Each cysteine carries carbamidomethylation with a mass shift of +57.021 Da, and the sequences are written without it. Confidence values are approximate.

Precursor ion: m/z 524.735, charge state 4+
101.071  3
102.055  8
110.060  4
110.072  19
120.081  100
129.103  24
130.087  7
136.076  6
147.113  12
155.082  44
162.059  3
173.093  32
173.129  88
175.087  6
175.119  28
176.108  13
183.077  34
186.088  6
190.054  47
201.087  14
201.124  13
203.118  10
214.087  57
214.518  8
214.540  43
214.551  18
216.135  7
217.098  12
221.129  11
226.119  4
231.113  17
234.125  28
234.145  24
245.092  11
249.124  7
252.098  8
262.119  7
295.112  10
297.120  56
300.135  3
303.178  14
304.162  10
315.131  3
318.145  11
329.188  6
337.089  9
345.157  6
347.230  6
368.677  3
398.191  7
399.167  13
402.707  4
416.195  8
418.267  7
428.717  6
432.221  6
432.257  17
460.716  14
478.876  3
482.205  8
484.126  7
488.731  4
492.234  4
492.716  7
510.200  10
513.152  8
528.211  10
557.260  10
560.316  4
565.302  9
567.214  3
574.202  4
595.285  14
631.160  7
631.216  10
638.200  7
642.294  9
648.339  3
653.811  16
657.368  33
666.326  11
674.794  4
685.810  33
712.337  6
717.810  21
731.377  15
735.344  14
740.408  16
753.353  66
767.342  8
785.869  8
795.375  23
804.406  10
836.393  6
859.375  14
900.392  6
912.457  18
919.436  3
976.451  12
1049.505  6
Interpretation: EANFTVSSM[+15.9949]HGDM[+15.9949]PQKER
ID confidence: almost certain, 99%
Lower-ranked matches: none in contention
Calculated monoisotopic mass: 2094.9099 Da
Cleavages seen: 13 of 17
Neutral mass: 2094.911 Da
Order not fixed by the main ion series: E1-A2, F4-T5, S7-M9
Marked peaks:
101.07: imm(Q)
102.06: a1
110.07: imm(H)
120.08: imm(F)
173.09: a2
175.12: y1
183.08: b2-H2O
201.09: b2
297.12: b3-H2O
304.16: y2
315.13: b3
329.19: y5(2+)
402.71: y6(2+)
432.26: y3
478.88: y12(3+)
488.73: y8(2+)
557.26: y9(2+)
560.32: y4
657.37: y5
685.81: y12-CH4SO(2+)
717.81: y12(2+)
735.34: y13-CH4SO(2+)
740.41: y6-CH4SO
767.34: y13(2+)
804.41: y6
912.46: y8-CH4SO
919.44: y7
976.45: y8

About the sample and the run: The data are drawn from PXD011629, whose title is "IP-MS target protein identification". Sample details: material: SDS-PAGE gel band of immunoprecipitate; treatment: immunoprecipitation with monoclonal antibody; extract: antibody pull-down, in-gel digest. Peptides were generated by digestion with trypsin. Peptide fragmentation: HCD.